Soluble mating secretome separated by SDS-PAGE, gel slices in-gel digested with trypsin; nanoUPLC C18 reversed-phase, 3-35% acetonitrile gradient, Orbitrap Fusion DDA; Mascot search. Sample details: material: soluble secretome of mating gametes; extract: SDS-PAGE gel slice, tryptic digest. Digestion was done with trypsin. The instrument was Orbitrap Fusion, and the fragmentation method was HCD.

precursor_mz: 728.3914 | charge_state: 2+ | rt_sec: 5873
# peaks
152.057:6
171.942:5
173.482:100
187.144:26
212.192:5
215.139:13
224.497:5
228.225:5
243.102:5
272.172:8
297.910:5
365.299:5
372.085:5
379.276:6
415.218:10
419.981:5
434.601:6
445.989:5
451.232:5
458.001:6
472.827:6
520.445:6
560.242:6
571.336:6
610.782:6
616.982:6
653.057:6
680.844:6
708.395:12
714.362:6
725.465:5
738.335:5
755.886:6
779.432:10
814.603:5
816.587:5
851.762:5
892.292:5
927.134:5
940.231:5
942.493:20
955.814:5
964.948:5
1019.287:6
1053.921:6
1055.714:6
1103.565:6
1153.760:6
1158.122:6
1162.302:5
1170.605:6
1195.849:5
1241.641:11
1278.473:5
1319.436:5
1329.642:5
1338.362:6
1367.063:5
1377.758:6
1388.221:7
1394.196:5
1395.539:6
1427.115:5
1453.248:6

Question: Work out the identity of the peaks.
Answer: 272.172 -> y2 | 571.336 -> y4 | 708.395 -> y5 | 779.432 -> y6 | 942.493 -> y7 | 1170.605 -> y9 | 1241.641 -> y10 | 215.139 -> b2 | 415.218 -> b4 | 187.144 -> a2

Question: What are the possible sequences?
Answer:
1) TLAEVYAHWIPR [99%]

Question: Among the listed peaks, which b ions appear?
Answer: b2 and b4.

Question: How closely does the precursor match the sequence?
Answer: Referenced to the computed m/z of 728.3908, the error is +0.8 ppm.

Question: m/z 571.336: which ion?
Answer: m/z 571.336: y4, the last 4 residues (WIPR), charge 1+.